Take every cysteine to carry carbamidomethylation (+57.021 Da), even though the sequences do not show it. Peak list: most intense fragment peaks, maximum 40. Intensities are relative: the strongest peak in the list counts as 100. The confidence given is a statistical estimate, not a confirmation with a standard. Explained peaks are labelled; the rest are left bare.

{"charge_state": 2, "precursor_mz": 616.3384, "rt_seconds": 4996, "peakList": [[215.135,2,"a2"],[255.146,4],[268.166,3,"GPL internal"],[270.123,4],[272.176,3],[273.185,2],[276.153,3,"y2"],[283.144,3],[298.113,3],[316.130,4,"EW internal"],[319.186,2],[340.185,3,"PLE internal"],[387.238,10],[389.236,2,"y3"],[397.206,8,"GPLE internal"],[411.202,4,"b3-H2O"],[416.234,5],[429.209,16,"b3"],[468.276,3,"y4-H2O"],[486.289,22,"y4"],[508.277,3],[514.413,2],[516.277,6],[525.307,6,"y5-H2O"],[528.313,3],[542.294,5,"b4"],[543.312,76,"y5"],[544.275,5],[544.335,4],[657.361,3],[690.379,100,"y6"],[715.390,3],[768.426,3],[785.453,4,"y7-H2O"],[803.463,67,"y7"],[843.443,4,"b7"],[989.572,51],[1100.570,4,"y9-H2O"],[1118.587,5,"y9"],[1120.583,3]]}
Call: LEWLFGPLEK 0.99
Modified residues: none
Error: -2.1 ppm
Backbone bonds with an ion: 7 of 9
Observed mass: 1230.662 Da
Residues whose order the peaks leave open: E2-W3, E9-K10

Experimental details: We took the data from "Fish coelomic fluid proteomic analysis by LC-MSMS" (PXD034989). The proteins underwent trypsin digestion. Source instrument: timsTOF Pro.